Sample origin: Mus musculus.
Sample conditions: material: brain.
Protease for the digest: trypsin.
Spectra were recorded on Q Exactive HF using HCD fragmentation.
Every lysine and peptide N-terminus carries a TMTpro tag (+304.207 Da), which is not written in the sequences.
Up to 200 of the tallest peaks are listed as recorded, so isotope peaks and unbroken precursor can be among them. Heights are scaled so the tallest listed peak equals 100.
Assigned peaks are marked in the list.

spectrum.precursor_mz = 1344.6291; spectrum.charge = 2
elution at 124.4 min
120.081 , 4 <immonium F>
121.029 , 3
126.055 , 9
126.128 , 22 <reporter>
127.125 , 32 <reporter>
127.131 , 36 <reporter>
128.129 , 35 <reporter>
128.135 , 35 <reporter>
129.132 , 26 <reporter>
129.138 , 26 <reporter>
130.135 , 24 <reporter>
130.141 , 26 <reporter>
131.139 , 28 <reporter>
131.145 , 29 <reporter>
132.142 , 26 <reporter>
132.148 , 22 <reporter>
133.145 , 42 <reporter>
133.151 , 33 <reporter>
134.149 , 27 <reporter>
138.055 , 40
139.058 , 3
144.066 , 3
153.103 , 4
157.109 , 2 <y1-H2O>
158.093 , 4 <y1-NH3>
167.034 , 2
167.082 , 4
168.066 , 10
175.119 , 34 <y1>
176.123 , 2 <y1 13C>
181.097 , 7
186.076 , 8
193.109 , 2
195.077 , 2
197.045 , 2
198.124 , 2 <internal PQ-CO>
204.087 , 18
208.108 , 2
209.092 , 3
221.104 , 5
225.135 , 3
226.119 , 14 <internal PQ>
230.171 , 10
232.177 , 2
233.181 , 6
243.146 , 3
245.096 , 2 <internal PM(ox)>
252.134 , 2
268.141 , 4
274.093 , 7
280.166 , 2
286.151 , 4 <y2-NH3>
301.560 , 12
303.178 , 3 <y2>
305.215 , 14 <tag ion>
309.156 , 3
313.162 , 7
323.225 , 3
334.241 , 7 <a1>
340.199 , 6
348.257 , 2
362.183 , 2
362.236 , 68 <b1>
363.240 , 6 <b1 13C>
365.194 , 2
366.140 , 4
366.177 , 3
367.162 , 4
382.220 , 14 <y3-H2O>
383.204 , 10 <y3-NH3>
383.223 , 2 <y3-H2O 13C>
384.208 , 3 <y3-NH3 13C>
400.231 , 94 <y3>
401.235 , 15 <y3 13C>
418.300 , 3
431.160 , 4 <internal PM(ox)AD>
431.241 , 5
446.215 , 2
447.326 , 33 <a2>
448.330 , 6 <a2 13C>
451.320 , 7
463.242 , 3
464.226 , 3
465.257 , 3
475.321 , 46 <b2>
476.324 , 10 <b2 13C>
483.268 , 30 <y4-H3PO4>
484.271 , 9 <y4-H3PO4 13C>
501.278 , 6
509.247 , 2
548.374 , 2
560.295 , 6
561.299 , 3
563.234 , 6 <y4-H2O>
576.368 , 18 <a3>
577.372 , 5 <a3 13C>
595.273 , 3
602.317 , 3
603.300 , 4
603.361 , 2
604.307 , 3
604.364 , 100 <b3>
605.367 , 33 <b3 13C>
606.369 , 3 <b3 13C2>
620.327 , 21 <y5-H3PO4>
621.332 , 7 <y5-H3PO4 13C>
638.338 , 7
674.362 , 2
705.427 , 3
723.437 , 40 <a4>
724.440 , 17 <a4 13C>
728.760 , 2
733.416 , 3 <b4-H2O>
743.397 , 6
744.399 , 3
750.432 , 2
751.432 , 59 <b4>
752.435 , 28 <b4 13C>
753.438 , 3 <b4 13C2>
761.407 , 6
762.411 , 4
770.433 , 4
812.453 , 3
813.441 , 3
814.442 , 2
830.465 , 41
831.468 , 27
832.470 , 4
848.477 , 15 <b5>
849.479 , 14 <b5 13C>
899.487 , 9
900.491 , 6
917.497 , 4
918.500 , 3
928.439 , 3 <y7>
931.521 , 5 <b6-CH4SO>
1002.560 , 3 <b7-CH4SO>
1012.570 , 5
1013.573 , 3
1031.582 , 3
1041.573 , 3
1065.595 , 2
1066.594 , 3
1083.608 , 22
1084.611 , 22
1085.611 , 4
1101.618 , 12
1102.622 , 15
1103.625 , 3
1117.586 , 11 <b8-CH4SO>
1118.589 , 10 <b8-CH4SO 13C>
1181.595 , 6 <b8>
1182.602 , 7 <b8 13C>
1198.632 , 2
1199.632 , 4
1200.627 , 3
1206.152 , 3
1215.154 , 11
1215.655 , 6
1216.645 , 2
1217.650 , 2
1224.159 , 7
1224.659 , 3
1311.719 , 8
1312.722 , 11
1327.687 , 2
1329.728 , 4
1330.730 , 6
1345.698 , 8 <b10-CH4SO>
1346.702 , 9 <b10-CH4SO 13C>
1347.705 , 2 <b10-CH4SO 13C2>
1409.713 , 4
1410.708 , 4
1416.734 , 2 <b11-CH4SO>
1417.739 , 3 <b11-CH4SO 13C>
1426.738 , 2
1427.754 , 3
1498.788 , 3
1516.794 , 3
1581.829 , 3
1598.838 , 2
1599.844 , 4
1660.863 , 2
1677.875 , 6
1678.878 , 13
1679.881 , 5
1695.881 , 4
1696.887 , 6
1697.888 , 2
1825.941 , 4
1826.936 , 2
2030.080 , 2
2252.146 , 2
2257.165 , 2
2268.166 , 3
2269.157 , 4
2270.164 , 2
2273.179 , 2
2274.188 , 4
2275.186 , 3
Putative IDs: {"GIEFPM(ox)ADLDALS(ph)PIHT(ph)PQR": "near certain"}
Mass error: +1.6 ppm
Explained intensity: 66%
Bonds covered: 10 of 19
Source protein: TOM1-like protein 2 (Tom1l2, Q5SRX1)
Location: 148-167
Order not fixed by the main ion series: M6-D8, L9-S13, P14-T17